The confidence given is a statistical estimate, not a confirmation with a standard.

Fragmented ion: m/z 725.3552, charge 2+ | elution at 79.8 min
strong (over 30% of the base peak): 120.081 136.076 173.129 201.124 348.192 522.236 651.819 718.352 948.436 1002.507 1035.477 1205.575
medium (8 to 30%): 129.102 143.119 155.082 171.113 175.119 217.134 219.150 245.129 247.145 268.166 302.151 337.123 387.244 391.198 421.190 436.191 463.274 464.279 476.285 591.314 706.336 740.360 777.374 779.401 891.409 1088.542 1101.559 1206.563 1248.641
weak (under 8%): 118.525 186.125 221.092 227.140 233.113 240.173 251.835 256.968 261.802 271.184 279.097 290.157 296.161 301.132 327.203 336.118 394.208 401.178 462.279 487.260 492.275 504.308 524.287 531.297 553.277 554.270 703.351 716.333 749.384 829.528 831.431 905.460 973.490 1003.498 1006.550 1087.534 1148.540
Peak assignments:
* 120.08 = imm(F)
* 175.12 = y1+
* 217.13 = a2+
* 245.13 = b2+
* 268.17 = int(PGL)
* 302.15 = b3+
* 476.29 = y4+
* 591.31 = y5+
* 651.82 = y13++
* 706.34 = y6+
* 777.37 = y7+
* 891.41 = y8+
* 948.44 = y9+
* 1035.48 = y10+
* 1148.54 = y11+
* 1205.58 = y12+
Putative peptide: FPGLSGNADDTLSR
Certainty: 99%
Modifications: none | Calculated monoisotopic mass: 1448.6896 Da | Precursor error: +4.3 ppm | Matched intensity: 37% | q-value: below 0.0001 | From protein: Prickle-like protein 1 (Prickle1, Q3U5C7) | Species: Mus musculus | Precursor neutral mass: 1448.696 Da | Order not shown by the fragments: T11-S13

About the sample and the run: Species: Mus musculus. Ten commonly used mouse syngeneic tumor models were characterised by proteomics, alongside genomics and transcriptomics, to compare them with human tumors for immuno-oncology model selection. Cells grown in vitro and tumors grown in immunocompetent strain-matched mice were split into membrane-enriched and soluble fractions. These runs are membrane fractions, one per model. The sample: strain: EL4; tumor type: T cell lymphoma; extract: membrane-enriched fraction. Proteolytic enzyme: trypsin. MS2 spectra: HCD, acquired on Q Exactive.